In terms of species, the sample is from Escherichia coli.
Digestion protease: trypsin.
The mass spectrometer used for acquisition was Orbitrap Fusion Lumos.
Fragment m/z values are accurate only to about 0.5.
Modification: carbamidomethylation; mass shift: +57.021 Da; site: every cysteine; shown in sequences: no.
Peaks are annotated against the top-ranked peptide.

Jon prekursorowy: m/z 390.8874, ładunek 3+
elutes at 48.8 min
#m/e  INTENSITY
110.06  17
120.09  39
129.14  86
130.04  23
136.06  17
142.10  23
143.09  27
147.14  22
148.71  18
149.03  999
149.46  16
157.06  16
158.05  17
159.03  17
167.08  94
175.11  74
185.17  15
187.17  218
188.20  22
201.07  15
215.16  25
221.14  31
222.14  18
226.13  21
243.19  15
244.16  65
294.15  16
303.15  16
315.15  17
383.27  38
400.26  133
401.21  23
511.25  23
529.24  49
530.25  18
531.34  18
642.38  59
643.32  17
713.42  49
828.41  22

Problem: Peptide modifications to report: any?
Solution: No.

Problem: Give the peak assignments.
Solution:
- a2, 187.17
- y3, 400.26
- y1, 175.11
- a3, 244.16
- y6, 713.42
- y3-NH3, 383.27
- b2, 215.16
- y3 isotope, 401.21
- y7, 828.41

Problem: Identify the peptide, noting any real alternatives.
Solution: TLGADALEPKR
Confidence: 99%
Other candidates: none

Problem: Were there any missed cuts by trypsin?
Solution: 1 missed, following K10.

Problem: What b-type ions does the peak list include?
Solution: b2.